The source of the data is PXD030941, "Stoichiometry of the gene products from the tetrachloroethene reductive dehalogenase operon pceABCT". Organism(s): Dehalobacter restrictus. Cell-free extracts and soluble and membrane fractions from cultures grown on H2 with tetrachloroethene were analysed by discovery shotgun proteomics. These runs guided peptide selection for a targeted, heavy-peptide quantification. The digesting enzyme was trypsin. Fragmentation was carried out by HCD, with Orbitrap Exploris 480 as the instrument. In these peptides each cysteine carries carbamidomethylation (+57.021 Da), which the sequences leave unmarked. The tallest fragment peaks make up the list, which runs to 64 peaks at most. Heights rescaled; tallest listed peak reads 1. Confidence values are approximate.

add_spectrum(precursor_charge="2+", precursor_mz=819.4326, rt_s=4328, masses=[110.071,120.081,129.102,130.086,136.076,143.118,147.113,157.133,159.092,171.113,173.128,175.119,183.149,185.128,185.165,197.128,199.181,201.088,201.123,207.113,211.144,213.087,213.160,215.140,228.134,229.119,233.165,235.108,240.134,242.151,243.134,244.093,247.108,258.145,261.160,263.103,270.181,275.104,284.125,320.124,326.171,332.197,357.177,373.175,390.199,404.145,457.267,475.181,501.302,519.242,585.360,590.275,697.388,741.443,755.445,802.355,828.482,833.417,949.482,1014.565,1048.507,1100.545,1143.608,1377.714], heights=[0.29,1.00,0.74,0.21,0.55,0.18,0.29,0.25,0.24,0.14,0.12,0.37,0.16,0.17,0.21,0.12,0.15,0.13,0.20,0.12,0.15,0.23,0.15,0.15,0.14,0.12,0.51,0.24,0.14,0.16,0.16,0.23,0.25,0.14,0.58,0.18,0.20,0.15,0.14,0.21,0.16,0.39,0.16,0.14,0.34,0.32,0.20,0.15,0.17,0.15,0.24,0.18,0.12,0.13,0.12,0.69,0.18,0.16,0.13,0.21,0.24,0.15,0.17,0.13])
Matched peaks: 457.267 y4; 585.360 y5 +K; 741.443 y7 +GV; 828.482 y8 +S; 1014.565 y9 +W; 1143.608 y10 +E; 1377.714 y12 +AY; 261.160 b2 +LF; 332.197 b3 +A; 233.165 a2; 326.171 internal PDI; 120.081 imm. F; 136.076 imm. Y; 159.092 imm. W
ID: LFAYEWSGVKPDIL
Confidence: 98%
PTMs: none
Formula: C80H116N16O21
Matched intensity: 32%
Backbone bonds with an ion: 8 of 13
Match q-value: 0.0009
Protein match: Acetylornithine aminotransferase (argD, A0A857DKM6)
Organism: Dehalobacter restrictus
Neutral mass: 1636.851 Da
Specificity: one end was not made by the enzyme
Stretches of unproven order: L1-F2, G8-V9, P11-L14